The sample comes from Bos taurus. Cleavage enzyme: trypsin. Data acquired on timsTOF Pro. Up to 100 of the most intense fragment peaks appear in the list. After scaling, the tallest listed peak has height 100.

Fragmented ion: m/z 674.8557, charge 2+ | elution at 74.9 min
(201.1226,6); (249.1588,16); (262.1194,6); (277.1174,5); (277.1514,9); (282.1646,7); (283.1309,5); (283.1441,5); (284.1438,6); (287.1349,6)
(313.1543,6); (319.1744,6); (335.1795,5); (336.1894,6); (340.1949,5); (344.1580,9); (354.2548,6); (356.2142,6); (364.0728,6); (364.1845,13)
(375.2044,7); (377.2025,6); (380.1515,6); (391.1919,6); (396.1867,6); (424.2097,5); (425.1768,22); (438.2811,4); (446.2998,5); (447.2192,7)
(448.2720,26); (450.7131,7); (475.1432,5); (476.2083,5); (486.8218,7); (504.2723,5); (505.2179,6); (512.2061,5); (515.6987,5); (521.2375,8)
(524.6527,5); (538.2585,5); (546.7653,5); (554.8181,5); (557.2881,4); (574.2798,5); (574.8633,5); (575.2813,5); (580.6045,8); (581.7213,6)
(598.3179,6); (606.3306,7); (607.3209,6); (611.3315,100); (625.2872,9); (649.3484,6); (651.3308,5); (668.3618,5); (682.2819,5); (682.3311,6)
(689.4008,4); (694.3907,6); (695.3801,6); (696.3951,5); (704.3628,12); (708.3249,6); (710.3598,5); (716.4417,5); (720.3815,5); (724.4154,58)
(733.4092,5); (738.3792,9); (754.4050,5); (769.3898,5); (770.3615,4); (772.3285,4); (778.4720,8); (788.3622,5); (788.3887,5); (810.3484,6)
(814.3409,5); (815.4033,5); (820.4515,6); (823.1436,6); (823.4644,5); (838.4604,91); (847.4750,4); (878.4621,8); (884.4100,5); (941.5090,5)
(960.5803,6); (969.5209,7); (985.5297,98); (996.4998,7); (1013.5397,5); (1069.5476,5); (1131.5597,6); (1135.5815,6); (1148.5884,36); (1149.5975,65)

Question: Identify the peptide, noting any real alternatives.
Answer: SLYFNIYLSTK, probability 99%

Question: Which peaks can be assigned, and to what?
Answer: b2+ at 201.1226, internal LY-CO at 249.1588, internal LY at 277.1514, a3+ at 336.1894, b3+ at 364.1845, internal NIY at 391.1919, internal YFN at 425.1768, y4+ at 448.2720, internal LYFN at 538.2585, y5+ at 611.3315, b5+ at 625.2872, y6+ at 724.4154, b6+ at 738.3792, y7-H2O+ at 820.4515, y7+ at 838.4604, b7-NH3+ at 884.4100, y8+ at 985.5297, b8-H2O+ at 996.4998, y9-NH3+ at 1131.5597, y9+ at 1148.5884